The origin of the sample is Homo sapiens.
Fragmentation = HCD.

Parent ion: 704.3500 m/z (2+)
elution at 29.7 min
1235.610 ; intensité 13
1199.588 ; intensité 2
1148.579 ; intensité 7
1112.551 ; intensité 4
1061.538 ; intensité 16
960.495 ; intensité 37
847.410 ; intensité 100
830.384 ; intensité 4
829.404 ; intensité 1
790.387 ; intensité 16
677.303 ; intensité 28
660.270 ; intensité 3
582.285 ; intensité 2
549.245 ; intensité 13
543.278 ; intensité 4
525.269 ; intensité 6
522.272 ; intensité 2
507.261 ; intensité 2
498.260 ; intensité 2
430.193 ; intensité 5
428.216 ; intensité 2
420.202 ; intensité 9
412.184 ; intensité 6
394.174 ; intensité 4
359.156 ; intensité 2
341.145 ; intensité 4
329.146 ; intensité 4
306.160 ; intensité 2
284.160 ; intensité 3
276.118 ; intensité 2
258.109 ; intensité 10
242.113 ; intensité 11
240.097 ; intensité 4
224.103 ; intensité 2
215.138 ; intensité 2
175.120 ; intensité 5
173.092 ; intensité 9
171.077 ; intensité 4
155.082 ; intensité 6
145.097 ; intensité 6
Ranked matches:
- ATSSTLGLQENMR (confidence 99%)
Modified residues: none | Formula: C56H98N18O22S | Mass error: +2.2 ppm | Explained intensity: 89% | Bonds covered: 11 of 12 | Protein match: P2X purinoceptor 1 (P2RX1, P51575) | Neutral mass: 1406.685 Da | Residues whose order the peaks leave open: A1-T2
Fragment assignments: [(175.120, "y1"), (306.160, "y2"), (420.202, "y3"), (549.245, "y4"), (677.303, "y5"), (790.387, "y6"), (847.410, "y7"), (960.495, "y8"), (1061.538, "y9"), (1148.579, "y10"), (1235.610, "y11"), (173.092, "b2"), (660.270, "y5-NH3"), (829.404, "y7-H2O"), (830.384, "y7-NH3"), (522.272, "y9-H2O++"), (155.082, "b2-H2O"), (242.113, "b3-H2O"), (329.146, "b4-H2O"), (430.193, "b5-H2O"), (543.278, "b6-H2O"), (145.097, "a2"), (215.138, "int TL"), (240.097, "int QE-H2O"), (258.109, "int QE"), (276.118, "int TSS"), (428.216, "int GLQE")]